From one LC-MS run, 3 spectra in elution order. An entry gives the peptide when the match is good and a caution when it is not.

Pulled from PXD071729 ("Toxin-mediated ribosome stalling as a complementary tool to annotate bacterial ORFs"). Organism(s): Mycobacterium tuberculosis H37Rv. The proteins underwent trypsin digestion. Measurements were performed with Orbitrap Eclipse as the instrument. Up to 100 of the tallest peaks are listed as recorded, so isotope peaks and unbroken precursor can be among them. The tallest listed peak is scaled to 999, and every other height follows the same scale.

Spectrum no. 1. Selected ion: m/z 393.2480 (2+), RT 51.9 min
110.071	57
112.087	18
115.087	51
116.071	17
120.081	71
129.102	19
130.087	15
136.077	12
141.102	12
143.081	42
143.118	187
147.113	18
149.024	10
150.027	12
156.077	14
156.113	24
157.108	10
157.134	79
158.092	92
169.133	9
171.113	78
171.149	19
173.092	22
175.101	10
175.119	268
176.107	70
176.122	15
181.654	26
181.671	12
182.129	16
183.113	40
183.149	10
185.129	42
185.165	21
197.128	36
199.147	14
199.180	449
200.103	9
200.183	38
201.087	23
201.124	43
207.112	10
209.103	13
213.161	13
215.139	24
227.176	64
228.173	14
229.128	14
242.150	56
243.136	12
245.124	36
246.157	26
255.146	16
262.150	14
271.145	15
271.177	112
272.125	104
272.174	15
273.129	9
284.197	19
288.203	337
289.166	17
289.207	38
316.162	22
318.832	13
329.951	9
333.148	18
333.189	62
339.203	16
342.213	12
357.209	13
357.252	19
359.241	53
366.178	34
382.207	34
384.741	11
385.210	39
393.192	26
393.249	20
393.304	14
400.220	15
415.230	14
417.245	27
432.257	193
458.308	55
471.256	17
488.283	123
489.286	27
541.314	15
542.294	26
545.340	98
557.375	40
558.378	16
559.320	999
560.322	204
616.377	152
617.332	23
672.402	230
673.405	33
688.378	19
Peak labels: 175.119: y1, 288.203: y2, 417.245: y3, 488.283: y4, 559.320: y5, 672.402: y6, 227.176: b2, 157.108: y1-18, 158.092: y1-17, 271.177: y2-17, 400.220: y3-17, 471.256: y4-17, 541.314: y5-18, 542.294: y5-17, 199.180: a2, 393.249: parent^2+, 115.087: AA-28 internal, 143.081: AA internal, 157.134: IA-28 internal, 173.092: AE-28 internal, 185.129: IA internal, 201.087: AE internal, 215.139: EL-28 internal, 243.136: EL internal, 272.125: AAE internal, 385.210: IAAE internal, 112.087: imm R-17, 176.122: y1 isotope, 200.183: a2 isotope, 273.129: AAE internal isotope, 289.207: y2 isotope, 489.286: y4 isotope, 560.322: y5 isotope, 673.405: y6 isotope
Proposed peptide: IIAAELR (prob. 95%)
Modified residues: none
Observed mass: 784.481 Da
Probable co-eluting peptide: GLAIVASR (2+), giving 171.113: b2, 242.150: b3, 262.150: y2, 333.189: y3, 432.257: y4, 545.340: y5, 616.377: y6

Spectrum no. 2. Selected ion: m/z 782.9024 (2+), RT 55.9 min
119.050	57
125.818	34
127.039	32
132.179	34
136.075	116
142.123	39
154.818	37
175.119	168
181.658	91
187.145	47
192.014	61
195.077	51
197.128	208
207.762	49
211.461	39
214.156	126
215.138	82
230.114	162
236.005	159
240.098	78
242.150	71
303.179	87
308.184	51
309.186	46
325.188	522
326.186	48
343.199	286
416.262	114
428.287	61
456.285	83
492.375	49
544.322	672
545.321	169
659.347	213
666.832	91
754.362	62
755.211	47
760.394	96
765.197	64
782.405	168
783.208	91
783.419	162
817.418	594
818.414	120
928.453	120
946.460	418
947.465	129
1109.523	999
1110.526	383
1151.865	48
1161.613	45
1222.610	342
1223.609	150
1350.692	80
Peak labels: none
Proposed peptide: none found
Observed mass: 1563.790 Da

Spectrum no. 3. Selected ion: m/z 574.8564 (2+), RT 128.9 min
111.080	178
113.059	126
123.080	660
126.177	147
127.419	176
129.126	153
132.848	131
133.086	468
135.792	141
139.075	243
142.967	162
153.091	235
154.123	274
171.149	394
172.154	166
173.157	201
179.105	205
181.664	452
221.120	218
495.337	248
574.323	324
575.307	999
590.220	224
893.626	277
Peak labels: none
Proposed peptide: none found
Observed mass: 1147.698 Da